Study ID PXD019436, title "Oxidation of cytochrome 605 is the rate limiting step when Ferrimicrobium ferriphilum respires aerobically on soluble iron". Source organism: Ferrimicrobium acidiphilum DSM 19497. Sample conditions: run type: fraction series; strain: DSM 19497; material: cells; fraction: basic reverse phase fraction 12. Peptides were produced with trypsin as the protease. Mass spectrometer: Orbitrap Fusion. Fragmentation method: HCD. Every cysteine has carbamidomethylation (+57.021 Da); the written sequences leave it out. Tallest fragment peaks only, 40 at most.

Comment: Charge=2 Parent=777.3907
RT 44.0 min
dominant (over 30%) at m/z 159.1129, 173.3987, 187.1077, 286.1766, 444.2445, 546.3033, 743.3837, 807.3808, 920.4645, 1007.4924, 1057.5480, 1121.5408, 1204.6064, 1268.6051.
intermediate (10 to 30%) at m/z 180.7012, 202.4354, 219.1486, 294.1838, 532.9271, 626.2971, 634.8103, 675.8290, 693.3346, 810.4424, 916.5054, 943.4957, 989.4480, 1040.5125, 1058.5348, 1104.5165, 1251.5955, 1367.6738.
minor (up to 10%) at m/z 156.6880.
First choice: SVVFNSINM[Oxidation]TQAAR (confident, 99%)
Modified residues: oxidation on M9; Chemical formula: C65H108N20O22S; Share of listed intensity explained: 72%; Bonds covered: 8 of 13; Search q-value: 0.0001; Species: Ferrimicrobium acidiphilum; Measured neutral mass: 1552.767 Da
Assigned peaks:
807.3808,y(7)
1121.5408,y(10)
1007.4924,y(9)
187.1077,b(2)
1268.6051,y(11)
286.1766,b(3)
920.4645,y(8)
1204.6064,y(11)-CH4SO
743.3837,y(7)-CH4SO
546.3033,y(5)
159.1129,a(2)
1251.5955,y(11)-NH3
943.4957,y(9)-CH4SO
1367.6738,y(12)
693.3346,y(6)
626.2971,y(11)-NH3++
1104.5165,y(10)-NH3
675.8290,y(12)-NH3++
634.8103,y(11)++